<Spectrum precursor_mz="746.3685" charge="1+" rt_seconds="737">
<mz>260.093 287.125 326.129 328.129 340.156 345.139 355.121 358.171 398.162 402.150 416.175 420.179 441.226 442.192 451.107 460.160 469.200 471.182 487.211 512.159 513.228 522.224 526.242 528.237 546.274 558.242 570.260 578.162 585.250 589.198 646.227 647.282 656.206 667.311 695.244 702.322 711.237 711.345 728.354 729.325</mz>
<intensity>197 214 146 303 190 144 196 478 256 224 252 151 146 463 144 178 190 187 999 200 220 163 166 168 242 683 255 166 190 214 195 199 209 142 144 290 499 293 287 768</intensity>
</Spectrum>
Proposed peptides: {"AESGAAAGL": "favoured", "EASAGAIQ": "outside chance"}
Precursor neutral mass: 745.361 Da
Annotated peaks (first sequence):
546.274  y7
345.139  b4
416.175  b5 +A
487.211  b6 +A
558.242  b7 +A
398.162  b5-H2O
469.200  b6-H2O
728.354  precursor-H2O
729.325  precursor-NH3

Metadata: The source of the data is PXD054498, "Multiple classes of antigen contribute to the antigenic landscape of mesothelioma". The sample originates from Homo sapiens. Experimental condition: material: pleural effusion cells; clinical group: epithelioid malignant pleural mesothelioma; extract: HLA class I peptides (W6/32 immunoprecipitation). Enzyme: none (no digestion step). Acquisition was done on Bruker Daltonics timsTOF series.